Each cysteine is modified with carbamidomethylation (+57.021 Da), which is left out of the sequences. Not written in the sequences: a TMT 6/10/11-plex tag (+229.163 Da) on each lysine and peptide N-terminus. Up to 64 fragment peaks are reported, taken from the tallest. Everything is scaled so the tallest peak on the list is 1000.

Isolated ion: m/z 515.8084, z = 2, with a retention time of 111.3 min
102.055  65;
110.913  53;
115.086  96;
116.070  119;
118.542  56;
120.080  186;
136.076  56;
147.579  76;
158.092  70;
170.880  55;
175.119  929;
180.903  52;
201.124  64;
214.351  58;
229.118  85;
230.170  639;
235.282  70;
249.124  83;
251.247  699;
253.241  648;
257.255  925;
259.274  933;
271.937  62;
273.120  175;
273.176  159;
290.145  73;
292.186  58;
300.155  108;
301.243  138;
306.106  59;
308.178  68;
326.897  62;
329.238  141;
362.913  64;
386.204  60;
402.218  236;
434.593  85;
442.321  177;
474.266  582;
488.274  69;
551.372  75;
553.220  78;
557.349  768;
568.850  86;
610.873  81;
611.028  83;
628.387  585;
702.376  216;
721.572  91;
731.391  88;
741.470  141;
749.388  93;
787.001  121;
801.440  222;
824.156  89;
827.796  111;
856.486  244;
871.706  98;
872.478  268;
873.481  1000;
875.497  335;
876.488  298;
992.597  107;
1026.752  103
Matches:
- VLDALDR (low)
- VIDALDR (low)
Mass alone cannot separate the I and L versions.
Peak annotations (top candidate):
y1: 175.119
b3: 557.349
intact tag: 230.170
b4: 628.387
y4: 474.266
y6: 702.376
b2: 442.321
y2-NH3: 273.120
b5: 741.470
b1: 329.238
a1: 301.243
internal LDA: 300.155
y2: 290.145
y1-NH3: 158.092
y3-NH3: 386.204

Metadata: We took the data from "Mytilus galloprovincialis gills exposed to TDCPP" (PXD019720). Organism of origin: Mytilus galloprovincialis. Conditions of this sample: run type: fraction series; material: gills; mixed conditions: control, solvent control (acetone) and TDCPP 10 µg/L at 7 and 28 days; extract: high pH reversed-phase peptide fraction; fraction: fraction 3. Digestion enzyme: trypsin. Acquisition was done on LTQ Orbitrap Elite.